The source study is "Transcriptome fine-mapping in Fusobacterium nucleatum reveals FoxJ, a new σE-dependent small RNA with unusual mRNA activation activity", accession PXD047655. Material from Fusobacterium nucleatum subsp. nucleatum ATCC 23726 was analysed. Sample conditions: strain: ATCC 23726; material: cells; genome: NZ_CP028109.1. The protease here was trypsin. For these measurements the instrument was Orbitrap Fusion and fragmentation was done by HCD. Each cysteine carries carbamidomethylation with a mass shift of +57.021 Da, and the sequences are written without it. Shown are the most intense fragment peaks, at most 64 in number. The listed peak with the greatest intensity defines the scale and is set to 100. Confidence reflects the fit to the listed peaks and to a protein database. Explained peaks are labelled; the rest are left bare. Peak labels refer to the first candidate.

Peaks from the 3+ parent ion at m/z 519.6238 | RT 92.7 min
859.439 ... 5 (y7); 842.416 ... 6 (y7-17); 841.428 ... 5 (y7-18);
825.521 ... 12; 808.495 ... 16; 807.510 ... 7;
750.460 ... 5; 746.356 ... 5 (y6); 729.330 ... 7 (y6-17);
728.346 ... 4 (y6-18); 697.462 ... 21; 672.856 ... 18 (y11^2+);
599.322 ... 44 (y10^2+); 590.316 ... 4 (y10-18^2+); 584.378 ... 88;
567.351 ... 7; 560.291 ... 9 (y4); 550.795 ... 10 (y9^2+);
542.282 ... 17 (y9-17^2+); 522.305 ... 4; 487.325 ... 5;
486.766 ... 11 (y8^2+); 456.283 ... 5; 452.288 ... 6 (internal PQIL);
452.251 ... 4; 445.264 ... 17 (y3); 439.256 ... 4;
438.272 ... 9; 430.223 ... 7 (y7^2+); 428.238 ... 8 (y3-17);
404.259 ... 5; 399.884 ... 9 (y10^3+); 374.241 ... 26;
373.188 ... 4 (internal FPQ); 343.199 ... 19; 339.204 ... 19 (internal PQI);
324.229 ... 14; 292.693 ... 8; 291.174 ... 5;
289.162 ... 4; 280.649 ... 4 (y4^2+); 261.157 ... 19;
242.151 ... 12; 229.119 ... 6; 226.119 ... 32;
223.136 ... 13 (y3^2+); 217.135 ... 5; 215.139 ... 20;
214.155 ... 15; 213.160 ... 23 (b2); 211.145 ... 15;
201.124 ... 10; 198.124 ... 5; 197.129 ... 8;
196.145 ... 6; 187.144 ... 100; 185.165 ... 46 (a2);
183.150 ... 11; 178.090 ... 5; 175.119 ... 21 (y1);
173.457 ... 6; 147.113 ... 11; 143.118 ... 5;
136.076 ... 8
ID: IVFPQILGEN(deam)NRR, 99%
Mods: deamidation on N10
Theoretical neutral mass: 1555.8471 Da
Intensity explained: 36%
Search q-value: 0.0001
Taxon: Fusobacterium nucleatum
Residues whose order the peaks leave open: I1-V2, G8-E9, N11-R12